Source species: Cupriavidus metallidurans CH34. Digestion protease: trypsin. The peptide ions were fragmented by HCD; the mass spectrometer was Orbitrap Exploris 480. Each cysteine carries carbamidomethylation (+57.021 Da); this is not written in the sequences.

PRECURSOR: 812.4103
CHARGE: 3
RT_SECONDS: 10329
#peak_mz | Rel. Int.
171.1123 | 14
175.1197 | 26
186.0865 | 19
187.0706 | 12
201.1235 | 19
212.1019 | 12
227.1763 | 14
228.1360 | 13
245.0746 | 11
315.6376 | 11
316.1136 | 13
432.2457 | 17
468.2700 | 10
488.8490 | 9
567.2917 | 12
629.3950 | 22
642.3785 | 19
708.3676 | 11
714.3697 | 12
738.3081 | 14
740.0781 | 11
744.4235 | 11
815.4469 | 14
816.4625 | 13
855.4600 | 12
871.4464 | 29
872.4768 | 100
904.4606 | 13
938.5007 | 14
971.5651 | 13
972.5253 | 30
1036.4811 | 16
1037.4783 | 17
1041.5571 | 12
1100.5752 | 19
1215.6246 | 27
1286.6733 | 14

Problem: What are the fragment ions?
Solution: [(175.1197, "y1 +R"), (629.3950, "y5"), (744.4235, "y6 +D"), (815.4469, "y7 +A"), (872.4768, "y8 +G"), (971.5651, "y9 +V"), (1100.5752, "y10 +E"), (1215.6246, "y11 +D"), (1286.6733, "y12 +A"), (201.1235, "b2 +IS"), (738.3081, "b6"), (1036.4811, "b9 +LAN"), (855.4600, "y8-NH3"), (186.0865, "int(AN)"), (187.0706, "int(AD)"), (228.1360, "int(NL)"), (245.0746, "int(DE)"), (316.1136, "int(ADE)"), (1037.4783, "b9 isotope")]

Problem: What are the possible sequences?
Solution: ISFM(+15.99)NELANLADEVGADIELVR (prob. 99%)

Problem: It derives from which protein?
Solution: UDP-glucose 6-dehydrogenase (ugd, Q1LQG4), residues 226 to 247.

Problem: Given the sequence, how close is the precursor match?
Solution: Theoretical m/z 812.4089; mass error +1.7 ppm.

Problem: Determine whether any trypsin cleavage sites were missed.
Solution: None.